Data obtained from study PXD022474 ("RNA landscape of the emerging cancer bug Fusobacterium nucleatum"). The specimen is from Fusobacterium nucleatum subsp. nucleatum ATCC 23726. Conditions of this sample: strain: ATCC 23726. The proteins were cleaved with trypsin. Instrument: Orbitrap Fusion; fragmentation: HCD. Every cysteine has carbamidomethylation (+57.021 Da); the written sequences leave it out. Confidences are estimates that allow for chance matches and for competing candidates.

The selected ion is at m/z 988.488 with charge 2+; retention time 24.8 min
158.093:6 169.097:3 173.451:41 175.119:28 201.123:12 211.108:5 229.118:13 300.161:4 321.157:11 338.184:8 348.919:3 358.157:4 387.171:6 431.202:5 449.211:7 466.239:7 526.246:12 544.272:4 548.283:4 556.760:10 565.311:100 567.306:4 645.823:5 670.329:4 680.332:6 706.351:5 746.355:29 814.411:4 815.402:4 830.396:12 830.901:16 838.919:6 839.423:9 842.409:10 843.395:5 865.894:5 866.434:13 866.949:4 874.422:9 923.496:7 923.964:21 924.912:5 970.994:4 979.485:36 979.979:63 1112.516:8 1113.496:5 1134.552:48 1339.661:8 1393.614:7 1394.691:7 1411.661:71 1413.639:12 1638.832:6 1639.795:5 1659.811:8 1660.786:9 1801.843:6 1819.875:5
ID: EVAPAW[Dioxidation]RPNGSVDVQYR
Match probability: 85%
Other possibilities: something unlisted 15%
Protein's organism: Fusobacterium nucleatum | Neutral mass: 1974.961 Da
Assignments:
m/z 158.093: y1-NH3
m/z 169.097: AP internal
m/z 175.119: y1
m/z 201.123: a2
m/z 211.108: b2-H2O
m/z 229.118: b2
m/z 300.161: b3
m/z 321.157: y2-NH3
m/z 338.184: y2
m/z 449.211: y3-NH3
m/z 466.239: y3
m/z 548.283: y4-NH3
m/z 565.311: y4
m/z 645.823: y11^2
m/z 680.332: y5
m/z 746.355: y12-NH3^2
m/z 830.396: y14-NH3^2
m/z 830.901: y14-NH3^2 iso1
m/z 838.919: y14^2
m/z 839.423: y14^2 iso1
m/z 842.409: b7
m/z 866.434: y7
m/z 874.422: y15^2
m/z 923.964: y16^2
m/z 979.485: prec-H2O^2
m/z 979.979: prec-NH3^2
m/z 1134.552: y10
m/z 1411.661: b13
m/z 1659.811: y14-NH3
m/z 1801.843: b16